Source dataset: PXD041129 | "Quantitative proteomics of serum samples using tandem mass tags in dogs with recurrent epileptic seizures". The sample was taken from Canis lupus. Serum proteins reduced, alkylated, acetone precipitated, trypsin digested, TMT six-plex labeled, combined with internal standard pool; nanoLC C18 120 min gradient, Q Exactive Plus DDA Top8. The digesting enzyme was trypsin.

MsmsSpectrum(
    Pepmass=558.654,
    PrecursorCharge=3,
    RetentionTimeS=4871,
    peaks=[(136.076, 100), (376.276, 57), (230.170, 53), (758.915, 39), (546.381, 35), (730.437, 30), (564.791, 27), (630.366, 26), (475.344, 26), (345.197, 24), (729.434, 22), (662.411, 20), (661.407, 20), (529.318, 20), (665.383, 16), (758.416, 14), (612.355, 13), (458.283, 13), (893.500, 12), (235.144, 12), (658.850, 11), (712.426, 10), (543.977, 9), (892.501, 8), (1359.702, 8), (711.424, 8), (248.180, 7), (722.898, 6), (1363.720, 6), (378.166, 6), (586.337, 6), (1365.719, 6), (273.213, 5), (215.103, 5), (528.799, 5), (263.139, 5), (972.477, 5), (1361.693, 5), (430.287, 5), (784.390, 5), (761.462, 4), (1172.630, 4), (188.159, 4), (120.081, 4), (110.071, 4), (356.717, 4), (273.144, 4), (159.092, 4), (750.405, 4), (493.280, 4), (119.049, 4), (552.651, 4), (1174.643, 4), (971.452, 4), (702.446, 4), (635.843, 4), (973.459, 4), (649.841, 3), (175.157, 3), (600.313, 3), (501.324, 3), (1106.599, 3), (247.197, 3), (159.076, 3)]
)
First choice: [TMT6plex]-DLATVYVDAVK[TMT6plex], carrying a sodium ion in place of a proton (+21.982 Da) at an undetermined site (confidence 0.90)
Peaks accounted for:
- 136.076: imm(Y)
- 230.170: whole tag
- 235.144: int. VY-CO
- 263.139: int. VY
- 345.197: b1
- 376.276: y1
- 430.287: a2
- 458.283: b2
- 475.344: y2
- 501.324: a3
- 529.318: b3
- 546.381: y3
- 552.651: parent-H2O^3+
- 612.355: b4-H2O
- 630.366: b4
- 665.383: y10^2+
- 711.424: b5-H2O
- 729.434: b5
- 892.501: b6